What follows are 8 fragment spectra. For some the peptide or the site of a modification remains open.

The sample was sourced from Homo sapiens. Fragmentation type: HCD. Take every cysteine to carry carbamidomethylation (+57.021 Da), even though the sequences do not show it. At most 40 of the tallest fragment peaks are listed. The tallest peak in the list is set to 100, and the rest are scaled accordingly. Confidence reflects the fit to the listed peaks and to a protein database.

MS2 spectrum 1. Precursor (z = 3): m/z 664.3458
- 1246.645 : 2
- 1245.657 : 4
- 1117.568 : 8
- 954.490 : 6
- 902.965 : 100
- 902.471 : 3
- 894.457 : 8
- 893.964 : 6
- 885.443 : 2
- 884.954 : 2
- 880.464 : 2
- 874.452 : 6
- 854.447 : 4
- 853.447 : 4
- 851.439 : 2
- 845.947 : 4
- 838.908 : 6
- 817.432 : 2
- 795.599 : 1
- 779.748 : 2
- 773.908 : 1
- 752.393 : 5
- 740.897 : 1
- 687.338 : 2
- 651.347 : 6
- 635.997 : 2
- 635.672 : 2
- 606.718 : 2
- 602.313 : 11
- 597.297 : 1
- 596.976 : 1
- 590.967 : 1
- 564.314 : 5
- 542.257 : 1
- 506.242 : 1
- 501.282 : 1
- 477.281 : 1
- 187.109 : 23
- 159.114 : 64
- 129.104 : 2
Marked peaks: y18++ = 902.965 | a2+ = 159.114 | b2+ = 187.109 | y18+++ = 602.313 | y18-NH3++ = 894.457 | y10+ = 1117.568 | y9+ = 954.490 | y18-H2O++ = 893.964 | y17++ = 874.452 | y6+ = 651.347 | y7+ = 752.393 | y5+ = 564.314 | y11+ = 1245.657 | y16++ = 845.947 | y8+ = 853.447 | y1-H2O+ = 129.104 | y15++ = 817.432 | y4+ = 477.281 | y14++ = 773.908
Top hit: SVGGGSSTIKYTTTSSSSRK (confidence 0.99)
PTMs: none; Backbone bonds with an ion: 13 of 19; Residues the ladder does not order: S1-V2, S7-I9, S17-K20

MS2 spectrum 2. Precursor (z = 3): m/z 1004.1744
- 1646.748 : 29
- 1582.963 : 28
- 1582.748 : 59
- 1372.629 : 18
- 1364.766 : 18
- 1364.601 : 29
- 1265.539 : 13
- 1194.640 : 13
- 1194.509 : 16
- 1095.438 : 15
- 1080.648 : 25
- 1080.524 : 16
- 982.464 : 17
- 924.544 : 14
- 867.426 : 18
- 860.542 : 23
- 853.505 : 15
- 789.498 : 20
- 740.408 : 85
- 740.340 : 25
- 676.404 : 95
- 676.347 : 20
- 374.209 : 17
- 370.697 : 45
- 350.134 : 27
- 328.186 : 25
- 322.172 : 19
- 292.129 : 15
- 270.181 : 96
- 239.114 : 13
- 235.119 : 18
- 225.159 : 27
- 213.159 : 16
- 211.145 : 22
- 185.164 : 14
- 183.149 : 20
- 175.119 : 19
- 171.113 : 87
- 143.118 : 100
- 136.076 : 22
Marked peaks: a2+ = 143.118 | b3+ = 270.181 | b2+ = 171.113 | y6++ = 370.697 | int YEG = 350.134 | int VLD = 328.186 | imm Y = 136.076 | y5++ = 322.172 | y1+ = 175.119 | int PIY = 374.209 | int GYA = 292.129
Top hit: GIVLDSGDGVTHNVPIYEGYALPHAIM(+15.99)R (confidence 0.60)

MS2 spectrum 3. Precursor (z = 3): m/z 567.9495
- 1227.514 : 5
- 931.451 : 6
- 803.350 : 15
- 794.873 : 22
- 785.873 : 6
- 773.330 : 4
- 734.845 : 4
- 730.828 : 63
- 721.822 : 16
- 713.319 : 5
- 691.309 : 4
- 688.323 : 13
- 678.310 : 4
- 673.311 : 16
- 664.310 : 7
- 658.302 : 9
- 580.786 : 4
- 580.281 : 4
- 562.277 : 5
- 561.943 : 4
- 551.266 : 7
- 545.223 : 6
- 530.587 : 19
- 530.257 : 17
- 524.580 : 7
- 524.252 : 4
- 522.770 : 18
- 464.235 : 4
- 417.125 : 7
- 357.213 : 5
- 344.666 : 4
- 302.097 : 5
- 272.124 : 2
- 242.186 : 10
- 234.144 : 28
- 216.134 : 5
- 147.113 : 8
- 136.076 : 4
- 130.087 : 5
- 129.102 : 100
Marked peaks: y1-H2O+ = 129.102 | y13++ = 730.828 | y2+ = 234.144 | y14++ = 794.873 | y9++ = 522.770 | y12++ = 673.311 | y13-H2O++ = 721.822 | y7+ = 803.350 | y6+ = 688.323 | b2+ = 242.186 | b6+ = 658.302 | y1+ = 147.113 | int DGED = 417.125 | y5+ = 551.266 | y12-H2O++ = 664.310 | y8+ = 931.451 | y14-H2O++ = 785.873 | precursor-NH3+++ = 562.277 | y1-NH3+ = 130.087 | y2-H2O+ = 216.134 | b3+ = 357.213 | int DGE = 302.097 | y4+ = 464.235 | b13++ = 734.845 | precursor-H2O+++ = 561.943 | y10++ isotope = 580.786 | y10++ = 580.281 | y6++ = 344.666
Top hit: IKDGEDLKDHSTESK (confidence 0.99)
PTMs: none; Backbone bonds with an ion: 12 of 14; Residues the ladder does not order: G4-E5, T12-E13

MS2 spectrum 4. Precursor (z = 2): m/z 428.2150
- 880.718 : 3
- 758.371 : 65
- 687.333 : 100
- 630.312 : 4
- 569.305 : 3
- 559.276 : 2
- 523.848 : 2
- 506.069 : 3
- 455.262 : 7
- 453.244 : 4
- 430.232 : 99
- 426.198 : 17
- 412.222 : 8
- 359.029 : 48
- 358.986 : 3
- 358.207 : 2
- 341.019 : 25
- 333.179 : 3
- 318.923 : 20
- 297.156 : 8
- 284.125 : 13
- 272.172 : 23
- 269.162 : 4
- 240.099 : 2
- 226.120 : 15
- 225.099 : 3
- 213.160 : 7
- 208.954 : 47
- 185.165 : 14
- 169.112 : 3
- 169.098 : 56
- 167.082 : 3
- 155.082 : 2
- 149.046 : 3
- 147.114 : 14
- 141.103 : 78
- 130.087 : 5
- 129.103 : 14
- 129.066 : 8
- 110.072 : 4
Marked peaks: y7+ = 687.333 | y4+ = 430.232 | a2+ = 141.103 | y8+ = 758.371 | b2+ = 169.098 | b5+ = 426.198 | b3+ = 226.120 | y1-H2O+ = 129.103 | y1+ = 147.114 | int EPG = 284.125 | int AG = 129.066 | y4-H2O+ = 412.222 | b4+ = 297.156 | y1-NH3+ = 130.087 | y6+ = 630.312 | a4+ = 269.162 | y3+ = 333.179 | y5+ = 559.276 | int PG = 155.082
Top hit: PAGAEPGEK (confidence 0.99)
PTMs: none; Backbone bonds with an ion: 7 of 8; Residues the ladder does not order: G7-E8

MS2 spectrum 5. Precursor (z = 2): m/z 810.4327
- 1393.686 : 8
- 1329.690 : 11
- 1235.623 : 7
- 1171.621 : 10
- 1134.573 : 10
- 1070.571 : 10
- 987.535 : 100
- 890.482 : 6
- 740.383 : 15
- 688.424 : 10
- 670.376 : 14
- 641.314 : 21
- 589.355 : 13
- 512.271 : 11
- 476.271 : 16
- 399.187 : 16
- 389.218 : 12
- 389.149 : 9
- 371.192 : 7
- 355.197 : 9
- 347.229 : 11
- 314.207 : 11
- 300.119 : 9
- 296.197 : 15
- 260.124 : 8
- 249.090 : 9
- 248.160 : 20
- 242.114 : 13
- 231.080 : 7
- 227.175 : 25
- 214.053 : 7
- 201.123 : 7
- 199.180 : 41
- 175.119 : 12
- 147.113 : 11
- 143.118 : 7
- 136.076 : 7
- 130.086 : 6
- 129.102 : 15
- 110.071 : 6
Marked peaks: y9+ = 987.535 | a2+ = 199.180 | b2+ = 227.175 | int PSDVLE = 641.314 | y2+ = 248.160 | int PSDV = 399.187 | y4+ = 476.271 | b3-H2O+ = 296.197 | y1-H2O+ = 129.102 | y5+ = 589.355 | int SAT-H2O = 242.114 | b3+ = 314.207 | y3+ = 347.229 | y13-CH4SO+ = 1329.690 | y1+ = 147.113 | int PSDVL = 512.271 | y10+ = 1134.573 | y10-CH4SO+ = 1070.571 | y6+ = 688.424 | y11-CH4SO+ = 1171.621 | int PSD = 300.119 | int TM(+15.99) = 249.090 | y13+ = 1393.686 | int SAT = 260.124 | int LS = 201.123 | int TM(+15.99)-H2O = 231.080 | y11+ = 1235.623 | y8+ = 890.482 | y1-NH3+ = 130.086
Top hit: LLSATM(+15.99)PSDVLEVTK (confidence 0.99)
PTMs: oxidation on M6; Backbone bonds with an ion: 12 of 14; Residues the ladder does not order: S8-D9

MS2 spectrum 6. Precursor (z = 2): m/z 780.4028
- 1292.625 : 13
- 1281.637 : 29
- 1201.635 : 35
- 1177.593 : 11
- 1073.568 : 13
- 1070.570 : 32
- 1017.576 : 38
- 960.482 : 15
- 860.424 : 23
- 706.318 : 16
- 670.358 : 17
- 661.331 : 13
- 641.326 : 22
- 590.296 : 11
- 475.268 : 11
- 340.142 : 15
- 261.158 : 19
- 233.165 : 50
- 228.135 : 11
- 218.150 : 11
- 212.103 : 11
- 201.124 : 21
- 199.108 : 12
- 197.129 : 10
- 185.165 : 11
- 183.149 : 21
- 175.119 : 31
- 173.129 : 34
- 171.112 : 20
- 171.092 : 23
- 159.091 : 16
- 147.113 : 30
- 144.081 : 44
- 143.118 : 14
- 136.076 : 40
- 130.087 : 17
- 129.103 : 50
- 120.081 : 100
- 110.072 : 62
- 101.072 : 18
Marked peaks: imm F = 120.081 | y1-H2O+ = 129.103 | a2+ = 233.165 | y10+ = 1070.570 | y1+ = 147.113 | y12-NH3+ = 1281.637 | y8+ = 860.424 | y12-NH3++ = 641.326 | y2-NH3+ = 201.124 | b2+ = 261.158 | imm Q = 101.072 | y1-NH3+ = 130.087 | imm W = 159.091 | y6+ = 661.331 | y2+ = 218.150 | int NP = 212.103 | y4+ = 475.268 | int IN = 228.135 | y5+ = 590.296
Top hit: FINNPLAQADWAAK isolated at M+1 (confidence 0.80); FIN(+0.98)NPLAQADWAAK (confidence 0.05)

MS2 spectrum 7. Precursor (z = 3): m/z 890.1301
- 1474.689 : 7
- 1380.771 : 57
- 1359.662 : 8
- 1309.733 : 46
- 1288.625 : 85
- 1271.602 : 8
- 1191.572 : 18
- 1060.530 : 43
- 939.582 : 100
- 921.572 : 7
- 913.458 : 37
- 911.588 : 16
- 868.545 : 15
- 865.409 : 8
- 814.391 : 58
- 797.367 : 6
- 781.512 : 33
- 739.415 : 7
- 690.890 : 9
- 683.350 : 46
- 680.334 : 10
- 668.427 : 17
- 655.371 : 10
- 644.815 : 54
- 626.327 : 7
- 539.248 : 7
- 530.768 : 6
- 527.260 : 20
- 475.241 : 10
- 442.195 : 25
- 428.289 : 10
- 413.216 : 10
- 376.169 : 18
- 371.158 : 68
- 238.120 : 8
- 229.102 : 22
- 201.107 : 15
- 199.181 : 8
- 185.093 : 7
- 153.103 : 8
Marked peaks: b9+ = 939.582 | y11+ = 1288.625 | int PSAD = 371.158 | y7+ = 814.391 | b14+ = 1380.771 | y11++ = 644.815 | y6+ = 683.350 | b13+ = 1309.733 | y9+ = 1060.530 | y8+ = 913.458 | b7+ = 781.512 | int PSADA = 442.195 | int PM = 229.102 | y4+ = 527.260 | int PMF = 376.169 | y10+ = 1191.572 | b6+ = 668.427 | a9+ = 911.588 | int PM-CO = 201.107 | b8+ = 868.545 | y3+ = 413.216 | b13++ = 655.371 | y12++ = 680.334 | int PMFV = 475.241 | b14++ = 690.890 | y11-NH3+ = 1271.602 | y16++ = 865.409 | y12+ = 1359.662 | y13+ = 1474.689 | b15++ = 739.415 | int PSADAP = 539.248 | y5+ = 626.327 | b9-H2O+ = 921.572 | int PS = 185.093 | y7-NH3+ = 797.367 | y9++ = 530.768
Top hit: (+43.01)-GAKRVIISAPSADAPMFVMGVNHEK (confidence 0.99)
PTMs: carbamylation on the N-terminus; Backbone bonds with an ion: 15 of 24; Residues the ladder does not order: G1-I6, P10-A12, H23-K25

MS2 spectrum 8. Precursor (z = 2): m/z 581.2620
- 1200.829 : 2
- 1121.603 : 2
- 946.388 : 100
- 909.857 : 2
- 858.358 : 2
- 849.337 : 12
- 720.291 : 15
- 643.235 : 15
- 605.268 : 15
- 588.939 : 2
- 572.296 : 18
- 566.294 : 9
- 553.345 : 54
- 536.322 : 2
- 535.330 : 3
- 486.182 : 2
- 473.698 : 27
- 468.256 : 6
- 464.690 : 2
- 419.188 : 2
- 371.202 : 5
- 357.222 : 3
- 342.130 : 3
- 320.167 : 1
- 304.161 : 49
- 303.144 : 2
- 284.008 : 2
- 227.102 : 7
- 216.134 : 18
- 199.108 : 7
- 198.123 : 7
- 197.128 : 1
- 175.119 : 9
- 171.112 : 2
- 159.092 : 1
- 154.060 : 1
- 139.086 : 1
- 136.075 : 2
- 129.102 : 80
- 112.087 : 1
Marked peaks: y7+ = 946.388 | y2+ = 304.161 | y7++ = 473.698 | b2+ = 216.134 | y5+ = 720.291 | y4+ = 605.268 | int PEDWD = 643.235 | y6+ = 849.337 | y1+ = 175.119 | int PE = 227.102 | b2-H2O+ = 198.123 | b2-NH3+ = 199.108 | int PED = 342.130 | y3+ = 419.188 | b7+ = 858.358 | y7-H2O++ = 464.690 | imm R-NH3 = 112.087 | imm W = 159.092
Top hit: SKPEDWDER (confidence 0.99)
PTMs: none; Backbone bonds with an ion: 7 of 8; Residues the ladder does not order: S1-K2